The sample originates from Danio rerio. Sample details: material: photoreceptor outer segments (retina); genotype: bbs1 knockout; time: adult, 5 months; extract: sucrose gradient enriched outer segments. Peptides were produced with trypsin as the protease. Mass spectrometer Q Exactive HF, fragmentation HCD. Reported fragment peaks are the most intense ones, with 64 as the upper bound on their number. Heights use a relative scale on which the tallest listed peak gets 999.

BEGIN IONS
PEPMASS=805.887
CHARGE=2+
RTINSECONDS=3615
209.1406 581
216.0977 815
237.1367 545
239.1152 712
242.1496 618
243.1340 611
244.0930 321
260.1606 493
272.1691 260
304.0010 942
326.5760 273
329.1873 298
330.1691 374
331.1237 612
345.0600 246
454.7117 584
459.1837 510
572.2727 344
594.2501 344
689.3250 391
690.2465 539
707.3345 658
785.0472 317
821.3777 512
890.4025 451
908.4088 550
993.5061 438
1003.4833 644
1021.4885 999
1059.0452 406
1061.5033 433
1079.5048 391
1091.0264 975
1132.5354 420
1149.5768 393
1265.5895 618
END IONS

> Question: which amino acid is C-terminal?
Residue: leucine or isoleucine (L/I).

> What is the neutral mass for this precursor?
It is 1609.759 Da, since (m/z − 1.00728) × 2 gives that value.

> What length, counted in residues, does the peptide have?
The peptide has 15 residues.

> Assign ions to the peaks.
260.1606 -> y2 +QL, 239.1152 -> b2 +HT, 594.2501 -> b5 +PEE, 707.3345 -> b6 +L, 821.3777 -> b7 +N, 908.4088 -> b8 +S, 454.7117 -> b8²⁺, 1021.4885 -> b9 +L, 242.1496 -> y2-H2O, 243.1340 -> y2-NH3, 330.1691 -> y3-NH3, 572.2727 -> y6-H2O, 689.3250 -> b6-H2O, 890.4025 -> b8-H2O, 1003.4833 -> b9-H2O, 1132.5354 -> b11-NH3, 216.0977 -> internal SQ, 244.0930 -> internal GAD, 331.1237 -> internal DSQ

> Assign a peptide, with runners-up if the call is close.
HTPEELNSLGADSQL
Reliability: 0.99
Close rivals: n/a